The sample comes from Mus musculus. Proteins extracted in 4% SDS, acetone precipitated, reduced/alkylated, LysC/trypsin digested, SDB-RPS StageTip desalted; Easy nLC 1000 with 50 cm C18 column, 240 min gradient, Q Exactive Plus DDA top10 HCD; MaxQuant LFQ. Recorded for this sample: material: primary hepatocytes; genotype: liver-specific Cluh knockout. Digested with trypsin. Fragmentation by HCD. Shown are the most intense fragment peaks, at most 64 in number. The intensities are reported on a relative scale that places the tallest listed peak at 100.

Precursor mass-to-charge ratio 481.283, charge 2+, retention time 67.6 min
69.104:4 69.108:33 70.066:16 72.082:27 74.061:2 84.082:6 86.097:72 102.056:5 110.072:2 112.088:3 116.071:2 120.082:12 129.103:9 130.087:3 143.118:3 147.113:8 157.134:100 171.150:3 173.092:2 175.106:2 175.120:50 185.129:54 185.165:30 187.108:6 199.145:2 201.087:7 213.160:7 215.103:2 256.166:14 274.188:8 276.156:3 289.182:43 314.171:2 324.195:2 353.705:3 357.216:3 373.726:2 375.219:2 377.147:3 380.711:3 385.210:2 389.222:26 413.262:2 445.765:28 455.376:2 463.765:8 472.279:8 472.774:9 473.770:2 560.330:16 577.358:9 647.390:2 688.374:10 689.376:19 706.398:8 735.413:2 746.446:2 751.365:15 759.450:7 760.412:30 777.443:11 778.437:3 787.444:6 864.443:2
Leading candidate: ALAEFRVR - 0.99
PTMs: none
Chemical formula: C43H72N14O11
Calculated mass: 960.5505 Da
Explained intensity: 76%
Stretches of unproven order: F5-R6
Peaks accounted for:
72.082 → immonium V
86.097 → immonium L/I
102.056 → immonium E
112.088 → immonium R-NH3
120.082 → immonium F
157.134 → a2
173.092 → internal AE-CO
175.120 → y1
185.129 → b2
201.087 → internal AE
256.166 → b3
274.188 → y2
289.182 → y4 2+
314.171 → internal LAE
353.705 → y5 2+
357.216 → a4
380.711 → y6-NH3 2+
385.210 → b4
389.222 → y6 2+
413.262 → y3-NH3
445.765 → y7 2+
472.279 → precursor-H2O 2+
472.774 → precursor-NH3 2+
560.330 → y4-NH3
577.358 → y4
688.374 → b6
689.376 → y5-NH3
706.398 → y5
759.450 → a7
760.412 → y6-NH3
777.443 → y6
787.444 → b7